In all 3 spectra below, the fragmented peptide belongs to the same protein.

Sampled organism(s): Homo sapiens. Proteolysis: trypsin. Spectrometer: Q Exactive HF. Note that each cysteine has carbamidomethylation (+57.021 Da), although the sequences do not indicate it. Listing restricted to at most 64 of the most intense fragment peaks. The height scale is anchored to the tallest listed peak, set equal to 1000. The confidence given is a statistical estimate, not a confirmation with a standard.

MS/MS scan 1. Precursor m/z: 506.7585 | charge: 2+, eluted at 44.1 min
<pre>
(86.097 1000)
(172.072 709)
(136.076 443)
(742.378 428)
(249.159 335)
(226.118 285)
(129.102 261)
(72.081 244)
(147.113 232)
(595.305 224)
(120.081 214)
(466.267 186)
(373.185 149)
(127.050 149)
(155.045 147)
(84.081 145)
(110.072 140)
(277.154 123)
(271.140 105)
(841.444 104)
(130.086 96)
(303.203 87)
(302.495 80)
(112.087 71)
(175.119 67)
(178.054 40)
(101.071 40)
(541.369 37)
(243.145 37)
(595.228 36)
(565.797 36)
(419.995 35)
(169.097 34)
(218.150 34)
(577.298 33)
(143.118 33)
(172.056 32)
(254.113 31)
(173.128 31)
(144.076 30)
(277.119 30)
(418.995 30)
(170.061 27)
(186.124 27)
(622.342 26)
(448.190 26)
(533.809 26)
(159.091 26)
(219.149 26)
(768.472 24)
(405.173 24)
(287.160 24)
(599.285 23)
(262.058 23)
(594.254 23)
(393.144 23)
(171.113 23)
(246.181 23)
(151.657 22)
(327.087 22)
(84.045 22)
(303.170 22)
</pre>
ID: GNVFEYGVK - 99%
Fragment matches: b2 172.072, immonium Y 136.076, y6 742.378, y1-H2O 129.102, immonium V 72.081, y1 147.113, y5 595.305, immonium F 120.081, y4 466.267, b2-NH3 155.045, immonium K-NH3 84.081, b3 271.140, y7 841.444, y1-NH3 130.086, y3 303.203, a3 243.145, y5-H2O 577.298, b3-NH3 254.113, a2 144.076, internal-FE 277.119, y2 246.181, immonium E-H2O 84.045

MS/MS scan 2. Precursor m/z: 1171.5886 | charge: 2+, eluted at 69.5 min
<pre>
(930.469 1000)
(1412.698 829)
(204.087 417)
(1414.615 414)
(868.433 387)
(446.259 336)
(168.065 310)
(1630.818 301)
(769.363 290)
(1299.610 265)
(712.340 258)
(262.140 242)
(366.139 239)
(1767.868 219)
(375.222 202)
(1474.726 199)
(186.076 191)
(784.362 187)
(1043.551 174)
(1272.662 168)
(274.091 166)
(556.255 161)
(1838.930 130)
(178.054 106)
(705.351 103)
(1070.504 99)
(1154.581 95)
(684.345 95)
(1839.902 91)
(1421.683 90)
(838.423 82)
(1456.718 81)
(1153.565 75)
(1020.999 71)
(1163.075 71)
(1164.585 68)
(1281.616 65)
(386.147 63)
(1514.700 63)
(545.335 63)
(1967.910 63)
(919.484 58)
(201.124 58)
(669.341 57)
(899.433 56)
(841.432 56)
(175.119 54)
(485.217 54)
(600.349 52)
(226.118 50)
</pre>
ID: SITCIHGVW[Oxidation]TQLPQCVAIDK - 90%
Fragment matches: y8 930.469, b12 1412.698, b8 868.433, y4 446.259, y14 1630.818, b7 769.363, b11 1299.610, b6 712.340, y2 262.140, y15 1767.868, y3 375.222, y12 1474.726, y9 1043.551, y11 1272.662, internal-PQCVA 556.255, y6 705.351, b9 1070.504, y10-NH3 1154.581, a6 684.345, y12-H2O 1456.718, y17++ 1020.999, precursor-NH3++ 1163.075, internal-PQC 386.147, y5 545.335, b2 201.124, internal-PQCVAI 669.341, internal-PQCV 485.217, internal-PQ 226.118

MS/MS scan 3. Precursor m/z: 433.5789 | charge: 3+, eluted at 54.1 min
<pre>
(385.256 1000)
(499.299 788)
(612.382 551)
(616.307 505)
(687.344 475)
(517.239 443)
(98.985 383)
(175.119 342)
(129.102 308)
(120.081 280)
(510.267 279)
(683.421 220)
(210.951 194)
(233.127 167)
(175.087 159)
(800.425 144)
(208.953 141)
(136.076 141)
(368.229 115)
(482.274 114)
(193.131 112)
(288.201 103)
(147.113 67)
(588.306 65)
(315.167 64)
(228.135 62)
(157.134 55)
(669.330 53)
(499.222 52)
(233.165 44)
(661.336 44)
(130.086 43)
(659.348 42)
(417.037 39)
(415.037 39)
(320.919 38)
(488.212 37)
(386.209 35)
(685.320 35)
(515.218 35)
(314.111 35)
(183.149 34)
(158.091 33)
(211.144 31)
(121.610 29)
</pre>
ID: KGEW[Oxidation]VALNPLR - 90%
Fragment matches: y3 385.256, y4 499.299, y5 612.382, b5 616.307, b6 687.344, b4 517.239, y1 175.119, y6 683.421, b7 800.425, y3-NH3 368.229, y4-NH3 482.274, y3++ 193.131, y2 288.201, b3 315.167, internal-LN 228.135, b6-H2O 669.330, b4-H2O 499.222, a6 659.348, internal-GEW[Oxidation]V 488.212, internal-PL-CO 183.149, y1-NH3 158.091, internal-PL 211.144

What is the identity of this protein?
Complement factor H (CFH, P08603).

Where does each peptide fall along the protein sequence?
KGEWVALNPLR (68-78), GNVFEYGVK (101-109), SITCIHGVWTQLPQCVAIDK (730-749).

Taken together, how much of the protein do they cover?
40 of the 1231 residues, or 3%.